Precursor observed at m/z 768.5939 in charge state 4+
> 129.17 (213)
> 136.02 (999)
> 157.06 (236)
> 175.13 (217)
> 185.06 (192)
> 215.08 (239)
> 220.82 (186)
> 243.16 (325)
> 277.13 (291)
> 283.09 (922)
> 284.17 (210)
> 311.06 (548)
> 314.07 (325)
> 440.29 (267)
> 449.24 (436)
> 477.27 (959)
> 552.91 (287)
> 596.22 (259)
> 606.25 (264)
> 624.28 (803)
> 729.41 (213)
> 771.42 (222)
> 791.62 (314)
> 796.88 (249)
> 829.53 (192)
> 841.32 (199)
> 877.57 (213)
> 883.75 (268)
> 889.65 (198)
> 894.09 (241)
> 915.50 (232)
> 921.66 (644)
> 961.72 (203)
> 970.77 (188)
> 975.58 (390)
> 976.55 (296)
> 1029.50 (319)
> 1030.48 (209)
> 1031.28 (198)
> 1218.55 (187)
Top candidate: YFLEMSDTKDMSEFENEGFFALHQR
Assignment confidence: very high, 99%
Mods: none; Molecular formula: C137H195N33O44S2; Mass error: -0.4 ppm; Protein: Protein kinase C theta type (Prkcq, Q02111); Residues: 121-145; Order not fixed by the main ion series: Y1-F2, E4-M5, S6-D7, T8-D10, M11-E15, G18-F19, A21-L22, H23-Q24
Matched peaks: 136.02: imm(Y), 283.09: a2, 624.28: y5, 921.66: y15^2, 311.06: b2, 975.58: y8, 976.55: y8 isotope, 277.13: y4^2 or b4^2, 552.91: y9^2, 883.75: y22^3, 440.29: y3, 606.25: y5-H2O, 796.88: y20^3, 157.06: y1-H2O, 771.42: y6, 175.13: y1, 729.41: y18^3, 1218.55: y10, 220.82: y3^2

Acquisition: The sample derives from Mus musculus. Sample details: strain: Swiss; material: brain synaptic membrane fraction; time: postnatal day 15. The proteins had been digested by trypsin. The instrument in this experiment was Orbitrap Fusion; ions were fragmented by HCD. Fragment tolerance: 0.5 m/z.